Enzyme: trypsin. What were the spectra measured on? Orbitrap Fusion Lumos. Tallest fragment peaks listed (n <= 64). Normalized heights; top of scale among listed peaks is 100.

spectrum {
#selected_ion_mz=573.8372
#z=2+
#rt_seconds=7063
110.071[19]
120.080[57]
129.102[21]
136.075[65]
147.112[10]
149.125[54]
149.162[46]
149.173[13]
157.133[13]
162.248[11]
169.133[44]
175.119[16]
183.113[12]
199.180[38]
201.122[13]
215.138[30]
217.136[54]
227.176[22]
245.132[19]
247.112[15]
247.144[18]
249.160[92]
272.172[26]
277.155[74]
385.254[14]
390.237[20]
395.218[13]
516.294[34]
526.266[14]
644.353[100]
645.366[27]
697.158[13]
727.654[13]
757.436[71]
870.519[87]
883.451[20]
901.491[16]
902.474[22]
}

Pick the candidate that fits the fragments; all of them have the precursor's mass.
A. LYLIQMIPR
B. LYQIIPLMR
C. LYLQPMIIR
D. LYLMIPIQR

Answer: A
Matching b and y ions: 9 for A, 4 for B, 5 for C and 5 for D.

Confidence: 0.99
Peak annotations:
* 136.08 = Imm-Y
* 175.12 = y(1)
* 199.18 = int LI-CO
* 217.14 = int MI-CO
* 227.18 = int LI
* 245.13 = int MI
* 249.16 = a(2)
* 272.17 = y(2)
* 277.16 = b(2)
* 385.25 = y(3)
* 390.24 = b(3)
* 516.29 = y(4)
* 644.35 = y(5)
* 757.44 = y(6)
* 870.52 = y(7)